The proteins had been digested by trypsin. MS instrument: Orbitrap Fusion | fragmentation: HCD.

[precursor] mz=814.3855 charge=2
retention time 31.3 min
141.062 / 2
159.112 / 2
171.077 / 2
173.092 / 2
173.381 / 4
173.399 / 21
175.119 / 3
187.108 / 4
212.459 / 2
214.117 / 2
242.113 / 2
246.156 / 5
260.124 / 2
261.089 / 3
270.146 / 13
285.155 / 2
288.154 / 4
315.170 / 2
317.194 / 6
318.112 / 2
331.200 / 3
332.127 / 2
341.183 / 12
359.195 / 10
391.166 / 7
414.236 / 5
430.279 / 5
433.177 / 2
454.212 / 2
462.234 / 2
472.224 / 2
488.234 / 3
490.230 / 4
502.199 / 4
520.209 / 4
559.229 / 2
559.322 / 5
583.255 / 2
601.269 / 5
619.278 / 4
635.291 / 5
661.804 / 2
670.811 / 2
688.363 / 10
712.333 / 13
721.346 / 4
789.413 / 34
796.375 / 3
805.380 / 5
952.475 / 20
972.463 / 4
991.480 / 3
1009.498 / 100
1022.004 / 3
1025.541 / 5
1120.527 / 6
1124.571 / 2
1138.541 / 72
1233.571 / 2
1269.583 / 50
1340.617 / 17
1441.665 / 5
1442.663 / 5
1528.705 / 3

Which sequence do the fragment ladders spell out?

The precursor's neutral mass is 1626.756 Da, given m/z 814.3855 and charge 2+.

We read the y series from the C-terminus, starting from water plus a proton (19.018):
y1 175.119: +156.101 = R
y2 246.156: +71.037 = A
y3 317.194: +71.038 = A
y4 430.279: +113.085 = L/I
y5 559.322: +129.043 = E
y6 688.363: +129.041 = E
y7 789.413: +101.050 = T
y8 952.475: +163.062 = Y
y9 1009.498: +57.023 = G
y10 1138.541: +129.043 = possibly E
y11 1269.583: +131.042 = M
y12 1340.617: +71.034 = A
y13 1441.665: +101.048 = T
y14 1528.705: +87.040 = S
MH+ - last y ion: 99.06 = V

The b ions, taken from the N-terminus, build up from a proton (1.007):
b2 187.108: +186.101 = perhaps S + V (order unknown)
b3 288.154: +101.046 = T
b4 359.195: +71.041 = A
b5 490.230: +131.035 = M
b6 619.278: +129.048 = possibly E

So far the sequence reads VSTAM[129.048]GYTEELAAR, with masses in place of the unread parts. L stands for leucine or isoleucine, which have the same mass.

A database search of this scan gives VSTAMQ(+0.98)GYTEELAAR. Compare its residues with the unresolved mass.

129.048 = Q(+0.98) (calculated 129.043)
Peptide mass: 1626.756 Da (calculated).

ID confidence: confident
Explained peaks: 159.112 [a2] | 173.092 [int TA] | 175.119 [y1] | 187.108 [b2] | 242.113 [int STA-H2O] | 246.156 [y2] | 260.124 [int STA] | 261.089 [int MQ(+0.98)] | 270.146 [b3-H2O] | 288.154 [b3] | 317.194 [y3] | 318.112 [int MQ(+0.98)G] | 331.200 [a4] | 332.127 [int AMQ(+0.98)] | 341.183 [b4-H2O] | 359.195 [b4] | 391.166 [int STAM] | 430.279 [y4] | 433.177 [int TAMQ(+0.98)] | 472.224 [b5-H2O] | 490.230 [b5] | 559.322 [y5] | 601.269 [b6-H2O] | 619.278 [b6] | 635.291 [y11^2+] | 661.804 [y12-H2O^2+] | 670.811 [y12^2+] | 688.363 [y6] | 712.333 [y13-H2O^2+] | 789.413 [y7] | 805.380 [precursor-H2O^2+] | 952.475 [y8] | 991.480 [y9-H2O] | 1009.498 [y9] | 1120.527 [y10-H2O] | 1138.541 [y10] | 1269.583 [y11] | 1340.617 [y12] | 1441.665 [y13] | 1442.663 [y13 M+1] | 1528.705 [y14]